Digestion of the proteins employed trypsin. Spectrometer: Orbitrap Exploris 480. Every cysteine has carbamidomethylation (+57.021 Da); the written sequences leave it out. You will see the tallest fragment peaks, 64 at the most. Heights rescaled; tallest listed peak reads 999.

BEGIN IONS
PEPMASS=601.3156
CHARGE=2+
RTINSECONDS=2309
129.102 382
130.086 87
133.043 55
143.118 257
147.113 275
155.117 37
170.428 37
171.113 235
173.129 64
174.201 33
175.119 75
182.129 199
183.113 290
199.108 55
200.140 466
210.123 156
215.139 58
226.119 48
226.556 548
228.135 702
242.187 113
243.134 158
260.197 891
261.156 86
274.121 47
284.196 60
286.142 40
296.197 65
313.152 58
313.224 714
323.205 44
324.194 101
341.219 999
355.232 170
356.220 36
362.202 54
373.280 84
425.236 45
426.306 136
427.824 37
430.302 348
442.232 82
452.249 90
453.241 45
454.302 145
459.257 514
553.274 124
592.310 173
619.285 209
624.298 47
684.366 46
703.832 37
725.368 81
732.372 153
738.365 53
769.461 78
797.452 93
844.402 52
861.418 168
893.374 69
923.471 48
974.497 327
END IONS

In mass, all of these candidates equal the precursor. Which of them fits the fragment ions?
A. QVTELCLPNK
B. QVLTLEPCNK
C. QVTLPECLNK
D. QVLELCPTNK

QVLELCPTNK, choice D. The number of matched b and y ions is 4 for A, 6 for B, 4 for C and 10 for D.

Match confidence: very strong
Fragment matches: 129.102 y(1)-18; 130.086 y(1)-17; 133.043 imm(C(cam)); 147.113 y(1); 171.113 internal PT-28; 199.108 internal PT; 200.140 a(2); 210.123 b(2)-18; 215.139 internal LE-28; 228.135 b(2); 243.134 internal LE; 261.156 y(2); 274.121 internal LC; 313.152 internal PTN; 313.224 a(3); 323.205 b(3)-18; 324.194 b(3)-17; 341.219 b(3); 356.220 internal LEL; 362.202 y(3); 442.232 y(4)-17; 452.249 b(4)-18; 459.257 y(4); 592.310 p-18^2; 619.285 y(5); 725.368 b(6)-18; 732.372 y(6); 861.418 y(7); 923.471 b(8)-18; 974.497 y(8)